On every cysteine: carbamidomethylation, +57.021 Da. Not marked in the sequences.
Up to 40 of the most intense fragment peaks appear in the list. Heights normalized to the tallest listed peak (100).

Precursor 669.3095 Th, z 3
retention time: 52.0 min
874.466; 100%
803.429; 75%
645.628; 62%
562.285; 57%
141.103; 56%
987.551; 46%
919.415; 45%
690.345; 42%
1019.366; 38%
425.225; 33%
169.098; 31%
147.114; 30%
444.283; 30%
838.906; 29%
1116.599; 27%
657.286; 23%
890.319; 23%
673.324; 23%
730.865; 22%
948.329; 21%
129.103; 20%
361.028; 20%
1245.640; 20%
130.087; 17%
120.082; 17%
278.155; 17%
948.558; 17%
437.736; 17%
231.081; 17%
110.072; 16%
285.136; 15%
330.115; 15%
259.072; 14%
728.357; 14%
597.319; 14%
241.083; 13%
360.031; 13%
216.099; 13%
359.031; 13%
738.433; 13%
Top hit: APCSESQ[Deamidated]EELALQHFMK
Estimated confidence: 65%
Next best: APCSESQEELALQHFMK picked at isotope +1, 30%
A deamidated peptide is hard to tell from a heavier isotope of the unmodified one.
From protein: TNF receptor-associated factor 1 (TRAF1, Q13077)
Position in protein: 167-183
Organism: Homo sapiens
Observed mass: 2004.907 Da
Assignments (top candidate): 110.07 is Imm-H | 120.08 is Imm-F | 129.10 is y1-H2O+ | 130.09 is y1-NH3+ | 141.10 is a2+ | 147.11 is y1+ | 169.10 is b2+ | 278.16 is y2+ | 285.14 is int. HF | 425.23 is y3+ | 437.74 is y7++ | 562.29 is y4+ | 645.63 is y16+++ | 673.32 is y5-NH3+ | 690.35 is y5+ | 803.43 is y6+ | 874.47 is y7+ | 890.32 is b8+ | 919.42 is y15++ | 987.55 is y8+ | 1019.37 is b9+ | 1116.60 is y9+ | 1245.64 is y10+

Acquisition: The biological material was derived from Homo sapiens. Enzyme used for proteolysis: trypsin. Fragmentation type: HCD.